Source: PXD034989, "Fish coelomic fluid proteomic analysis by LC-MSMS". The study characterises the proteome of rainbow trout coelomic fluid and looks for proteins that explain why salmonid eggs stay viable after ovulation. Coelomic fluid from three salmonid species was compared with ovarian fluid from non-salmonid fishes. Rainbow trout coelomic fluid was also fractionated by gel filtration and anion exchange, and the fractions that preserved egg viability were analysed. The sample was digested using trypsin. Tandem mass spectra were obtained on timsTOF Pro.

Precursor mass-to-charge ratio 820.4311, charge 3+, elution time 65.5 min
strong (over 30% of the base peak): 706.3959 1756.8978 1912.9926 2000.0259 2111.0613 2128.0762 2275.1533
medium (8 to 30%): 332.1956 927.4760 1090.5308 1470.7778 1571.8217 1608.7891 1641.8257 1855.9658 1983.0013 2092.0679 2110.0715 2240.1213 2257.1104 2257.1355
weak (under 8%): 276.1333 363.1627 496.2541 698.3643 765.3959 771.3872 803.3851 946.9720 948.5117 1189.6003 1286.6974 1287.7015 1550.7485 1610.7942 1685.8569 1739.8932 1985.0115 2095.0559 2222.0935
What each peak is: y4 at 496.2541; y6 +PL at 706.3959; y11 at 1286.6974; y13 +PS at 1470.7778; y14 +T at 1571.8217; y15 +N at 1685.8569; y16 +A at 1756.8978; y17 +V at 1855.9658; y18 +G at 1912.9926; y19 +S at 2000.0259; y20 +Q at 2128.0762; y21 +F at 2275.1533; b3 +AIF at 332.1956; b20 at 2095.0559; y16-NH3 at 1739.8932; y19-NH3 at 1983.0013; y20-H2O at 2110.0715; y20-NH3 at 2111.0613; y21-H2O at 2257.1355; int(FQ) at 276.1333; int(FQS) at 363.1627; y11 M+1 at 1287.7015
Leading candidate: AIFQSGVANTPSHSIKDPLMFAK - 99%
Molecular formula: C111H175N29O32S; Theoretical neutral mass: 2458.2679 Da; Precursor mass error: +1.5 ppm; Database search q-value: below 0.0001; Precursor neutral mass: 2458.271 Da; Residues whose order the peaks leave open: A1-I2, P11-S12, H13-D17, P18-L19, F21-K23